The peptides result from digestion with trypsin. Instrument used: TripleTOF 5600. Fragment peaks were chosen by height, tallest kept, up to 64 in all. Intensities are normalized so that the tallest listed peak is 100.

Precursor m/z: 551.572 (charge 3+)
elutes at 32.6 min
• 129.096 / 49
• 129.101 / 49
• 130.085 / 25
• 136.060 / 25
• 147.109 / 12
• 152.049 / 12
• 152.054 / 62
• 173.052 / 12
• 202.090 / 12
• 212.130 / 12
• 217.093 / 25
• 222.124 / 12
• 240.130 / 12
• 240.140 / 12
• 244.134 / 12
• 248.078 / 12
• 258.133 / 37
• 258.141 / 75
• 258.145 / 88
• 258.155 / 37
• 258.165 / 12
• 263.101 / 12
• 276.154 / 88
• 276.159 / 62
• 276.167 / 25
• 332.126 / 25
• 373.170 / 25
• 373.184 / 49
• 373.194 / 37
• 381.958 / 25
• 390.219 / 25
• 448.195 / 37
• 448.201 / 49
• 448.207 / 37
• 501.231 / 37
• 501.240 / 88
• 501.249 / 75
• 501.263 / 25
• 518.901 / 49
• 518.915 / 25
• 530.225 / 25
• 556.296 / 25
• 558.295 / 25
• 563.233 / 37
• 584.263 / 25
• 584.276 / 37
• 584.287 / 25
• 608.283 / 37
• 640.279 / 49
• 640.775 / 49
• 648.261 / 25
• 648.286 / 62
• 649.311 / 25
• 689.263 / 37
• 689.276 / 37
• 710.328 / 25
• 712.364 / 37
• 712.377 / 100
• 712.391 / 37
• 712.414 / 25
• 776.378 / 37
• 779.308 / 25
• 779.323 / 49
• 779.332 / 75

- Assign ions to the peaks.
  276.154 y2, 448.201 y4, 563.233 y5, 373.184 b3, 501.240 b4, 648.286 b5, 776.378 b6, 689.263 b11^2, 129.101 y1-H2O, 130.085 y1-NH3, 258.145 y2-H2O, 373.170 y3-H2O, 779.323 y7-H3PO4, 712.377 b6-CH4SO, 640.279 b11-H3PO4^2, 518.901 precursor-H3PO4^3, 530.225 precursor-CH4SO^3, 640.775 b11-H3PO4^2 13C

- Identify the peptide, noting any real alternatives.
  RSEQM(ox)KS(ph)FDGDEK
ID confidence: probable, 90%